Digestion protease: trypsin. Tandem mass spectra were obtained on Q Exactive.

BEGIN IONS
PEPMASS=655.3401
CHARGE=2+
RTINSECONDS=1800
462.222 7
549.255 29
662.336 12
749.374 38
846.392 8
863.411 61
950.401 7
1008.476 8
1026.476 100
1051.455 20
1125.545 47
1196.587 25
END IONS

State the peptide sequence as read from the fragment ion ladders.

A precursor at m/z 655.3401 with charge 2+ means a neutral mass of 1308.666 Da.

Beginning at water plus a proton (19.018), read the y ions from the C-terminus:
y? 462.222: +443.204 = unidentified residues
y? 549.255: +87.033 = S
y? 662.336: +113.081 = L/I
y? 749.374: +87.038 = S
y? 863.411: +114.037 = N
y? 1026.476: +163.065 = Y
y? 1125.545: +99.069 = V
y? 1196.587: +71.042 = A
Last y -> MH+ (whole peptide): 113.09 = L/I

Combined: LAVYNSLS{443.204}. These steps give only the mass of each gap. L = Leu or Ile.

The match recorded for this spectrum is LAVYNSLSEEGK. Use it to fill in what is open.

443.204 = EEGK (calculated 443.202)
The whole peptide comes to 1308.656 Da, against 1308.666 measured.

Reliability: 99%
Annotation: 462.222 y4, 549.255 y5, 662.336 y6, 749.374 y7, 863.411 y8, 1026.476 y9, 1125.545 y10, 1196.587 y11, 846.392 y8-NH3, 1008.476 y9-H2O